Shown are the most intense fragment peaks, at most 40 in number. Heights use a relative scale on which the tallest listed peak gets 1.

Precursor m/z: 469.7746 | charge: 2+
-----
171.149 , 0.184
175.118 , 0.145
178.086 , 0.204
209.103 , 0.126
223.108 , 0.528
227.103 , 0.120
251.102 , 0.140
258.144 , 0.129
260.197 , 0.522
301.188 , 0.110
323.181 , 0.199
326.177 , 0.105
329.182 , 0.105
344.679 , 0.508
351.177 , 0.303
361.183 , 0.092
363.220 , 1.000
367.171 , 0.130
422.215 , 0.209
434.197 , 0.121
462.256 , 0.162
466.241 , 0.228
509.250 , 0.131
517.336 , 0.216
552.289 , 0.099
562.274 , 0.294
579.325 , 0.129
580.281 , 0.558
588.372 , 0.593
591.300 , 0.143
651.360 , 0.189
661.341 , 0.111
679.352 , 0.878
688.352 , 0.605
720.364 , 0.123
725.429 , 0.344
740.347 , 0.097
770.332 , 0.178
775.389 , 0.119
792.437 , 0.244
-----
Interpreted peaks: 260.197: y2 +LK, 517.336: y5 +SAV, 588.372: y6 +A, 725.429: y7 +H, 363.220: y7^2+, 351.177: b4, 422.215: b5 +A, 509.250: b6 +S, 580.281: b7 +A, 679.352: b8 +V, 792.437: b9 +L, 562.274: b7-H2O, 661.341: b8-H2O, 323.181: a4, 552.289: a7, 651.360: a8, 209.103: int. HA, 258.144: int. SAV, 329.182: int. ASAV, 367.171: int. HASA
Peptide call: GGVHASAVLK, secure, 99%
Elemental formula: C41H71N13O12
Intensity explained: 61%
Bond coverage: 7 of 9
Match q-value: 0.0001
Species: Aquifex aeolicus
Observed mass: 937.535 Da
Residues the ladder does not order: G1-V3

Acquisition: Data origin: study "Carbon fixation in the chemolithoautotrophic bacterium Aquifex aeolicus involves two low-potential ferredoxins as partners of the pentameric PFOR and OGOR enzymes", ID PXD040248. The sample is from Aquifex aeolicus. Digestion: trypsin. The peptide ions were fragmented by HCD; the mass spectrometer was Q Exactive.